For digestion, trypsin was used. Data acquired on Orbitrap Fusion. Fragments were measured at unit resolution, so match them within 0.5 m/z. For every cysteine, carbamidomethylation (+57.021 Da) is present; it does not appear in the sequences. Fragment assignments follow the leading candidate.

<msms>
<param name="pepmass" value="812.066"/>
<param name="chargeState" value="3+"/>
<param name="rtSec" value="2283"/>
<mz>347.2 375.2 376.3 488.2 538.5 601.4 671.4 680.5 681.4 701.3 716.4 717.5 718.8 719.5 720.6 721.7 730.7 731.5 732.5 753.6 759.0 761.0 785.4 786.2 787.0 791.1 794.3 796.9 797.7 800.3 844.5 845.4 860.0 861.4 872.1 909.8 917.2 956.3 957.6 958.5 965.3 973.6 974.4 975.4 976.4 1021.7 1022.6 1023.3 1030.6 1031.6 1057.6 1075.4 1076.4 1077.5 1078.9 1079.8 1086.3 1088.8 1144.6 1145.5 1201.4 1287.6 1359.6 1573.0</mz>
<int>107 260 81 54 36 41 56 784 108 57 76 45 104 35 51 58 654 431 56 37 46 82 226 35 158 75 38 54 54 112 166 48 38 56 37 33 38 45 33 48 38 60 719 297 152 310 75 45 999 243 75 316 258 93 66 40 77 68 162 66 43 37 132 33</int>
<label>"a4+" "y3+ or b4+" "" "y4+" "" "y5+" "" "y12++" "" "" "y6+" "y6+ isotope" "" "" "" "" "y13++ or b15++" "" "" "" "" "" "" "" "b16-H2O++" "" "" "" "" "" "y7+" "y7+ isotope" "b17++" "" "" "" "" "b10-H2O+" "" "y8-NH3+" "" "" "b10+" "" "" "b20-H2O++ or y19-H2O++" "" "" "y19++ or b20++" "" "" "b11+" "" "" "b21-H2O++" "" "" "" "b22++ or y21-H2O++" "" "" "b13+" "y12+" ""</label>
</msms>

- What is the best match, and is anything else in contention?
  AGFVPSDSNVTPDATMQDILDLK (almost certain)